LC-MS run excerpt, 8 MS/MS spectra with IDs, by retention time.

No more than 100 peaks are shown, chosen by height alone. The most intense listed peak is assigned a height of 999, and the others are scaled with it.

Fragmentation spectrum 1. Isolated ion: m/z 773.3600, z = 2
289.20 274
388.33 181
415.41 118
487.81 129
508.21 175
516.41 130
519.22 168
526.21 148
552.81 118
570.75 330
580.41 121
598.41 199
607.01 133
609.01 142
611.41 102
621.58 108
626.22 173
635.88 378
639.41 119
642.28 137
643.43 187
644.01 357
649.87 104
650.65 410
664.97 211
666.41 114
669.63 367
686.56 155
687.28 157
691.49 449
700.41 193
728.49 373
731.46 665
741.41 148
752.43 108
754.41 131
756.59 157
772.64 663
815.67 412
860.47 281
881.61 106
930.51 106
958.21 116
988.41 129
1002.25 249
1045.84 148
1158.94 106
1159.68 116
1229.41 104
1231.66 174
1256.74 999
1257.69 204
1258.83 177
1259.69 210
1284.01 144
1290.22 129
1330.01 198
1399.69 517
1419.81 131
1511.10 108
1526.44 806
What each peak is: 731.46 [b6] | 1399.69 [b13] | 815.67 [y8] | 860.47 [b7] | 289.20 [y3] | 664.97 [b12 2+] | 598.41 [b5-H2O] | 388.33 [y4] | 686.56 [y7] | 988.41 [b8] | 930.51 [y9] | 649.87 [y12 2+]
Putative IDs:
- SC[Carbamidomethyl]PRDDEQGIVAAK 99%
PTMs: carbamidomethylation on C2
Molecular formula: C62H104N20O24S
Calculated monoisotopic mass: 1544.7253 Da

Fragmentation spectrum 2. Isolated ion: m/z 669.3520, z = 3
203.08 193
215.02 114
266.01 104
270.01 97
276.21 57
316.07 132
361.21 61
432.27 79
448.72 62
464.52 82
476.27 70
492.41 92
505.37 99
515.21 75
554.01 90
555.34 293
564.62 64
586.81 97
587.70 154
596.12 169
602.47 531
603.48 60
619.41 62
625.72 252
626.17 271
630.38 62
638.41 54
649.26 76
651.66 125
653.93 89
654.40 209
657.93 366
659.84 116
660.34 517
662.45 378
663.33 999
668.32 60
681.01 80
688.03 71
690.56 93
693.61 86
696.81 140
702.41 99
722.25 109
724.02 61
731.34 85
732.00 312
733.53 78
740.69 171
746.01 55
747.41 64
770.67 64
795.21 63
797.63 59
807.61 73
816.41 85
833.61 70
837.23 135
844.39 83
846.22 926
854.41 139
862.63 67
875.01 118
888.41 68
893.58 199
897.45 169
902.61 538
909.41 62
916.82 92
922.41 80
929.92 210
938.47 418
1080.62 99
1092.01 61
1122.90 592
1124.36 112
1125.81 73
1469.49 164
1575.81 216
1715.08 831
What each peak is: 663.33 [parent-H2O 3+] | 846.22 [y17 2+] | 902.61 [y18 2+] | 602.47 [y18 3+] | 660.34 [b6] | 938.47 [y19 2+] | 662.45 [b13 2+] | 625.72 [y19 3+] | 1575.81 [y16] | 893.58 [y18-H2O 2+] | 203.08 [b2] | 596.12 [y6 or y18-H2O 3+] | 696.81 [b14-H2O 2+] | 316.07 [b3] | 266.01 [y2-H2O] | 505.37 [b9 2+] | 731.34 [y15 2+ or a7] | 833.61 [b17 2+] | 564.62 [y17 3+] | 448.72 [b8 2+]
Putative IDs:
- MAIDNDVHIVGASSLAAGHK 99%
PTMs: none
Molecular formula: C85H140N26O28S
Calculated monoisotopic mass: 2005.0051 Da

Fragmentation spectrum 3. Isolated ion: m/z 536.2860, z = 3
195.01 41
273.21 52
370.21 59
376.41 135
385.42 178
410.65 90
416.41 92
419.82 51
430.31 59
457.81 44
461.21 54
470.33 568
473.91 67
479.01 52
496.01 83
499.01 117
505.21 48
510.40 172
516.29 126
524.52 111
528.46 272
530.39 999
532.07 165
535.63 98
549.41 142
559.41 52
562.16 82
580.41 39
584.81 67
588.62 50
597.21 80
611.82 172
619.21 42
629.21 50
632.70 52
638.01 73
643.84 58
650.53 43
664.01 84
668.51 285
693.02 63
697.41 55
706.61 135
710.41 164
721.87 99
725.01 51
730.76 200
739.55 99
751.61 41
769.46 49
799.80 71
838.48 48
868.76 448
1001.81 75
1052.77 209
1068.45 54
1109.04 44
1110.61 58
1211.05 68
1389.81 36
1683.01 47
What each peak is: 530.39 [parent-H2O 3+] | 470.33 [b10 2+] | 868.76 [b9] | 668.51 [y6] | 730.76 [b15 2+] | 385.42 [b8 2+] | 510.40 [y4] | 549.41 [b12 2+] | 376.41 [b8-H2O 2+] | 499.01 [b11 2+] | 739.55 [y7] | 721.87 [b15-H2O 2+] | 725.01 [y14 2+] | 419.82 [y8 2+] | 769.46 [b8] | 838.48 [y8] | 650.53 [y6-H2O] | 751.61 [b8-H2O]
Putative IDs:
- TGLPIDTAVAGTYTVK 90%
PTMs: none
Molecular formula: C72H119N17O24
Calculated monoisotopic mass: 1605.8614 Da

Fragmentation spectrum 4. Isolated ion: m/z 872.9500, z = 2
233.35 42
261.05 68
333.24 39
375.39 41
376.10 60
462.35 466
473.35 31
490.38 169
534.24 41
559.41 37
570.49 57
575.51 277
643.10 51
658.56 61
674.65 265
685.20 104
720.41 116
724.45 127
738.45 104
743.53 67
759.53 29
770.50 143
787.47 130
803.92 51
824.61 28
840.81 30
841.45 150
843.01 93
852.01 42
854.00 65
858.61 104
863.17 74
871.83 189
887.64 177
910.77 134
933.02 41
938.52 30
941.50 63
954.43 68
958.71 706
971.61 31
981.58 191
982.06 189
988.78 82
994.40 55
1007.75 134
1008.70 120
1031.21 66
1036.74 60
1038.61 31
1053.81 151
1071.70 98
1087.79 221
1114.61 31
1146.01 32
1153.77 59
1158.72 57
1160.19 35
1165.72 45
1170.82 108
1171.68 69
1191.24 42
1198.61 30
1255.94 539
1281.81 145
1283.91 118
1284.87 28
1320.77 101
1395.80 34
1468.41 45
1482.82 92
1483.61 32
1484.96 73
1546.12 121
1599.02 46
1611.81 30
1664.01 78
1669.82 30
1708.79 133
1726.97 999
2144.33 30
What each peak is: 958.71 [y9] | 1255.94 [y12] | 462.35 [y4] | 575.51 [y5] | 674.65 [y6] | 1087.79 [y10] | 887.64 [y8] | 490.38 [b4] | 841.45 [b8-NH3] | 770.50 [b7-NH3] | 787.47 [b7] | 1283.91 [b12] | 1170.82 [b11] | 858.61 [b8] | 1071.70 [b10] | 1484.96 [y14] | 1171.68 [b11 M+1] | 954.43 [b9-H2O] | 658.56 [b6] | 1153.77 [b11-NH3] | 570.49 [b5-NH3] | 1158.72 [y11] | 1599.02 [b15] | 233.35 [a2] | 375.39 [y3] | 559.41 [a5] | 473.35 [b4-NH3] | 759.53 [a7] | 1284.87 [b12 M+1]
Putative IDs:
- FLDNPAEANVVLSVEK 99%
PTMs: none
Molecular formula: C78H125N19O26
Calculated monoisotopic mass: 1743.9043 Da

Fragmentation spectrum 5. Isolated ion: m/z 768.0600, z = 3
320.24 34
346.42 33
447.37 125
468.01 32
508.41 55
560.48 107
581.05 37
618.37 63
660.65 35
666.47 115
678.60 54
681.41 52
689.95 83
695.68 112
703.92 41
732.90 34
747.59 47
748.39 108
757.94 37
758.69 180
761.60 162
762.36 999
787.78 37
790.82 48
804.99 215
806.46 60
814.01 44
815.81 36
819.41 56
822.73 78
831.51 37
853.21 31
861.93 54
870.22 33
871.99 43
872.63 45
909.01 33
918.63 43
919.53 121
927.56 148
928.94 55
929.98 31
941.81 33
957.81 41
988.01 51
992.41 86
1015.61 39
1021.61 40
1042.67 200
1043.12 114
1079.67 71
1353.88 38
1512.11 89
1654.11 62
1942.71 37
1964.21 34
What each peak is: 762.36 [parent-H2O 3+] | 804.99 [y14 2+] | 1042.67 [y18 2+] | 758.69 [b13 2+] | 447.37 [y4] | 919.53 [b16-H2O 2+] | 666.47 [y12 2+] | 695.68 [y18 3+] | 748.39 [y13 2+] | 560.48 [y5] | 992.41 [y17 2+] | 822.73 [b14 2+] | 871.99 [b15 2+] | 918.63 [y16 2+] | 1021.61 [b18 2+] | 320.24 [b3] | 468.01 [y8 2+]
Putative IDs:
- AFTFNINYPGDKFQVLSVNK 99%
PTMs: none
Molecular formula: C108H160N26O30
Calculated monoisotopic mass: 2301.1794 Da

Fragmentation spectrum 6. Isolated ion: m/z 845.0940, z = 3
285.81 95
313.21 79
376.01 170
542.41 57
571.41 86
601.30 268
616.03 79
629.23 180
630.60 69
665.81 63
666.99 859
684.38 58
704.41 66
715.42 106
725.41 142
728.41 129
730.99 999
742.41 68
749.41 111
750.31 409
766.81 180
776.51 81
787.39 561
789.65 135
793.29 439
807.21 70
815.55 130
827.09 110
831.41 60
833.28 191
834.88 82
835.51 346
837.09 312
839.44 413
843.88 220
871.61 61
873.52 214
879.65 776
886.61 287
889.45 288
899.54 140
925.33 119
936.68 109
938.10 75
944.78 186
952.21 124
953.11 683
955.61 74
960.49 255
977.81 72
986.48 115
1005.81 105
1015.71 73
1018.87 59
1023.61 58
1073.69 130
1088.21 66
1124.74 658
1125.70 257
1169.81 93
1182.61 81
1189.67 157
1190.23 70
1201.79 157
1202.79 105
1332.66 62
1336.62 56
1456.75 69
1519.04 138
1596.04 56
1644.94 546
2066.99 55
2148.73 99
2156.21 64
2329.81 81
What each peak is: 730.99 [y13 2+] | 666.99 [y12 2+] | 879.65 [y16 2+] | 953.11 [y17 2+] | 1124.74 [y20 2+] | 787.39 [y14 2+] | 1644.94 [y15] | 793.29 [y21 3+] | 839.44 [parent-H2O 3+] | 750.31 [y20 3+] | 889.45 [b8] | 886.61 [y8] | 601.30 [b11 2+ or a6] | 960.49 [b9] | 629.23 [b6] | 1201.79 [b11] | 789.65 [y7] | 1073.69 [b10] | 815.55 [b15-H2O 2+] | 1202.79 [b11 M+1] | 776.51 [b7] | 313.21 [y3-H2O] | 1015.71 [y9] | 1332.66 [y12] | 1018.87 [y18 2+] | 684.38 [y6-H2O]
Putative IDs:
- GVEPDMFIALKPGYEPSEEIIAK 99%
PTMs: none
Molecular formula: C116H181N25O36S
Calculated monoisotopic mass: 2532.2822 Da

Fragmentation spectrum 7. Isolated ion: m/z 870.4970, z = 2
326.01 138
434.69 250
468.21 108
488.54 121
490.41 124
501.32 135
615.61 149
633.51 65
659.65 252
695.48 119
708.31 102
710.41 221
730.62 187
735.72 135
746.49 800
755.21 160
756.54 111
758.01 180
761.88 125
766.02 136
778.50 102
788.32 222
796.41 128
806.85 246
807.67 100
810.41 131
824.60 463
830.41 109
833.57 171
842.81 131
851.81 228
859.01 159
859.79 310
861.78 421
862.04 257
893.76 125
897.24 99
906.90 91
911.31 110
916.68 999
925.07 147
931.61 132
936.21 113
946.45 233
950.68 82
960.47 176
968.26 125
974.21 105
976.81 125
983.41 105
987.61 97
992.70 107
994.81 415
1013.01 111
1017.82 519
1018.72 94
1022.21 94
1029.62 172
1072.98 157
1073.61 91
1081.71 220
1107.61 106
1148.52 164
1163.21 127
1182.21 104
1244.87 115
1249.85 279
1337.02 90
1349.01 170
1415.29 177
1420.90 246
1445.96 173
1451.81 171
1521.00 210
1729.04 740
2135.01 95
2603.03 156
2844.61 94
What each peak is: 916.68 [y10] | 746.49 [y8] | 1017.82 [y11] | 824.60 [b9] | 861.78 [parent-H2O 2+] | 994.81 [b11] | 859.79 [y9] | 659.65 [y7] | 1081.71 [b12] | 1451.81 [b16] | 976.81 [b11-H2O] | 1244.87 [y14] | 708.31 [y16 2+] | 1018.72 [y11 M+1] | 1337.02 [b15]
Putative IDs:
- ILVIGGGITGISAAIDAAK 99%
PTMs: none
Molecular formula: C78H138N20O24
Calculated monoisotopic mass: 1739.0193 Da

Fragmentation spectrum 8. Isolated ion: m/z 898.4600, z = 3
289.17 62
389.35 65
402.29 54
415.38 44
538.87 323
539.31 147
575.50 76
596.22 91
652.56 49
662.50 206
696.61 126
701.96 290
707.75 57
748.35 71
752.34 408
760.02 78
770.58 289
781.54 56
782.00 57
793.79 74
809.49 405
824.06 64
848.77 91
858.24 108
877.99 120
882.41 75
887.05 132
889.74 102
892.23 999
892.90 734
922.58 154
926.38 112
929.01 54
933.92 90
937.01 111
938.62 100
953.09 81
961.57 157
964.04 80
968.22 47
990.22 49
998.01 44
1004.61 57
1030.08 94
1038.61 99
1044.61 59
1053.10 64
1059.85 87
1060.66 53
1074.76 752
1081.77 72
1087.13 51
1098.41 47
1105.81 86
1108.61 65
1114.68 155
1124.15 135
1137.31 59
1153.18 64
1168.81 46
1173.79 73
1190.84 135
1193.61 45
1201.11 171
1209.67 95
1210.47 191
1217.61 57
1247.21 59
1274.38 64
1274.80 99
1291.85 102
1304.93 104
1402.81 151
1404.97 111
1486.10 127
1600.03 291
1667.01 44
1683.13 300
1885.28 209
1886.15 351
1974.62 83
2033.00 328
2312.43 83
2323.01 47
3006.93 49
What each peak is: 892.90 [parent-H2O 3+] | 752.34 [b15 2+] | 809.49 [y7] | 538.87 [y10 2+] | 701.96 [b14 2+] | 770.58 [b8] | 1885.28 [b19] | 662.50 [y6] | 961.57 [y9-H2O] | 922.58 [y8] | 1402.81 [b14] | 1190.84 [y11] | 858.24 [b17 2+] | 1291.85 [y12] | 1209.67 [b24 2+] | 596.22 [y11 2+] | 933.92 [y17 2+ or b19-H2O 2+] | 575.50 [y5] | 1173.79 [y11-NH3] | 389.35 [y3] | 1153.18 [b23 2+] | 1274.38 [b25 2+] | 289.17 [a4] | 1217.61 [y23 2+] | 402.29 [a5] | 652.56 [b13 2+]
Putative IDs:
- MGAGIQLVGDDVFVTNPGIFSEGIEK 90%
PTMs: none
Molecular formula: C120H189N29O39S
Calculated monoisotopic mass: 2692.3418 Da

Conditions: The sample was prepared from Desulfonema limicola str. Jadebusen. Protease: trypsin. Instrument: Bruker Daltonics amaZon series. Expect fragment mass errors of up to 0.5 m/z.